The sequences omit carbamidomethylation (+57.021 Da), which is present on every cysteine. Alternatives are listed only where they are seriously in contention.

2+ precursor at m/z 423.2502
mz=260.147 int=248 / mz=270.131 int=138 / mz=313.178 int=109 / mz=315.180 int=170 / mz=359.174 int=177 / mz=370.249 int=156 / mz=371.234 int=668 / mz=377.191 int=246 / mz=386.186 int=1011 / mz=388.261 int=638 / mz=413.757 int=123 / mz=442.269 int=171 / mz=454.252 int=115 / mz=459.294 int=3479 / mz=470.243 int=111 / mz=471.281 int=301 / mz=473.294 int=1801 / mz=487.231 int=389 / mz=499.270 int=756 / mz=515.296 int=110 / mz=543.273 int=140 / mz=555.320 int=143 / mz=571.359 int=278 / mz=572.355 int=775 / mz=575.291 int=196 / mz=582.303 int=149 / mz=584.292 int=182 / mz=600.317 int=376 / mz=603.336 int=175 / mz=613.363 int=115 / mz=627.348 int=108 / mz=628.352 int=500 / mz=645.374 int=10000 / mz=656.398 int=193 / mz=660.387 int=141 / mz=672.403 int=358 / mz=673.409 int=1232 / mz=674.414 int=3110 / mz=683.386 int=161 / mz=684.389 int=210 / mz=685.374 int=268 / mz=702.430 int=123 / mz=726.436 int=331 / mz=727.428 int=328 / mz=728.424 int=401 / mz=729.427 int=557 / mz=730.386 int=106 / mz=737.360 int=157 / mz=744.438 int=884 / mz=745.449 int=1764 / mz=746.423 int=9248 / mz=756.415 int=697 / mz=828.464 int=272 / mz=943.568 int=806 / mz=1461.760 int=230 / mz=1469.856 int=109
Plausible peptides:
- VTWAQIK (0.98)
Precursor error: +6.1 ppm | Intensity explained: 57% | Bonds covered: 4 of 6 | Protein's organism: Phytophthora nicotianae | Order not fixed by the main ion series: Q5-K7
Labelled peaks: {"y5": 645.37, "y6": 746.42, "y4": 459.29, "int. WAQI": 499.27, "y3-NH3": 371.23, "y3": 388.26, "y5-NH3": 628.35, "int. TWAQ": 487.23, "int. TWA": 359.17, "y4-NH3": 442.27}

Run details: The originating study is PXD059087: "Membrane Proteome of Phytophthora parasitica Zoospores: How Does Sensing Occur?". Sample organism: Phytophthora nicotianae. The sample: material: zoospore flagella membrane fraction; time: zoospore stage; medium: V8 liquid medium, then 2% water agar for 7 days, zoospores released in water; extract: membrane-enriched (Mem-PER), SDS-PAGE gel band in-gel tryptic digest. For digestion, trypsin was used. What were the spectra measured on? timsTOF Pro.